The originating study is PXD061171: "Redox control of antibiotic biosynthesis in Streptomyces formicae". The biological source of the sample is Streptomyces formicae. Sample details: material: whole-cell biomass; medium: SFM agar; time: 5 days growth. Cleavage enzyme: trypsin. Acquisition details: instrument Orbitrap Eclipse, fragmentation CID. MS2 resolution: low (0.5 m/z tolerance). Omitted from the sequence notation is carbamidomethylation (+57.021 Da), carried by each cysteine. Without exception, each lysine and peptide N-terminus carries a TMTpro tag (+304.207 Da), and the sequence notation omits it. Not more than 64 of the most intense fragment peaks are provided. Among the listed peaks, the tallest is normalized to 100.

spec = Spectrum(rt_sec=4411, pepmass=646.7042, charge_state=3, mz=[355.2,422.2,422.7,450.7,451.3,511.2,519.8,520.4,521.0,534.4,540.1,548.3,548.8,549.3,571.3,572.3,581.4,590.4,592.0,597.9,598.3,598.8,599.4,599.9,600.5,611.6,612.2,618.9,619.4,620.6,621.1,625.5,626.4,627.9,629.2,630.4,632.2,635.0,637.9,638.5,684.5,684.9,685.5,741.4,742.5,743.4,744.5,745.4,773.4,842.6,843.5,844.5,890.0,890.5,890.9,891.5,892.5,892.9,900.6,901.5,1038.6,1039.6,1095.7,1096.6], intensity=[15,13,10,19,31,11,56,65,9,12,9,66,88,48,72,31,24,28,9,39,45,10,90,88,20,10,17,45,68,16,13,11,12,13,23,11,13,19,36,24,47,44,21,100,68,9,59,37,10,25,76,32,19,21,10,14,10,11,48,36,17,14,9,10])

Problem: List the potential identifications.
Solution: NEPVVGPVTGLPVEAR
P(correct): 99%

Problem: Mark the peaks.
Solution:
mz,ion
519.8,y10²⁺
548.3,b2 or y11²⁺
571.3,y5
572.3,y5 M+1
590.4,b9-H2O²⁺
598.3,y12²⁺
599.4,b9²⁺
618.9,b10-H2O²⁺
627.9,b10²⁺
684.5,y6
741.4,y7
744.5,b4
745.4,b4 M+1
842.6,y8
843.5,b5
844.5,b5 M+1
900.6,b6
1038.6,y10
1039.6,y10 M+1
1095.7,y11
1096.6,b8

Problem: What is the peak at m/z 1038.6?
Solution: m/z 1038.6 is assigned as y10, that is, the last 10 residues (PVTGLPVEAR), charge 1+.

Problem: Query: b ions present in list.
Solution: b4, b5, b6, b8, b9 and b10.

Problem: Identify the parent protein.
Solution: Periplasmic aromatic aldehyde oxidoreductase, molybdenum binding subunit YagR (KY5_0465c, A0A291Q1S9), residues 387 to 402.

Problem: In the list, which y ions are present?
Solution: y5, y6, y7, y8, y10, y11 and y12.